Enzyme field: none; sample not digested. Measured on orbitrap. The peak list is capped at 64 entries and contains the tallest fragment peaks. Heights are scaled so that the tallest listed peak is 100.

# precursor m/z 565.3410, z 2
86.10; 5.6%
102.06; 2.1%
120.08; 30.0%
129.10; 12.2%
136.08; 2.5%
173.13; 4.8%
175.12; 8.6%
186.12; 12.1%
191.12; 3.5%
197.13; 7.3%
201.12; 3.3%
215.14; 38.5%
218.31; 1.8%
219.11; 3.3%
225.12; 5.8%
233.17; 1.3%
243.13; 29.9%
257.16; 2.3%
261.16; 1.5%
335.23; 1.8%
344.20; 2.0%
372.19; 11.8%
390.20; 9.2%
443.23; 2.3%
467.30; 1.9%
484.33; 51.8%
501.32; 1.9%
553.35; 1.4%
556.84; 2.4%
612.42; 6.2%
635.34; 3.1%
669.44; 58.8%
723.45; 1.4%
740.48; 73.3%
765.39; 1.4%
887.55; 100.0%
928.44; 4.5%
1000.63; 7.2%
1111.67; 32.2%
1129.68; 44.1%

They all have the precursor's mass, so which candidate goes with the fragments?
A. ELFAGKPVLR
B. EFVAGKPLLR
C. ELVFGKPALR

Select A (ELFAGKPVLR).

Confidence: firm, 99%
Assigned peaks:
- immonium L/I, 86.10
- a_1, 102.06
- immonium F, 120.08
- y_1, 175.12
- int. GK, 186.12
- int. FA-CO, 191.12
- int. PV, 197.13
- a_2, 215.14
- int. FA, 219.11
- b_2-H2O, 225.12
- int. LF-CO, 233.17
- b_2, 243.13
- int. AGK, 257.16
- int. LF, 261.16
- y_6^2, 335.23
- b_3-H2O, 372.19
- b_3, 390.20
- b_4-H2O, 443.23
- y_4-NH3, 467.30
- y_4, 484.33
- y_5, 612.42
- y_6, 669.44
- y_7-NH3, 723.45
- y_7, 740.48
- y_8, 887.55
- y_9, 1000.63
- precursor, 1129.68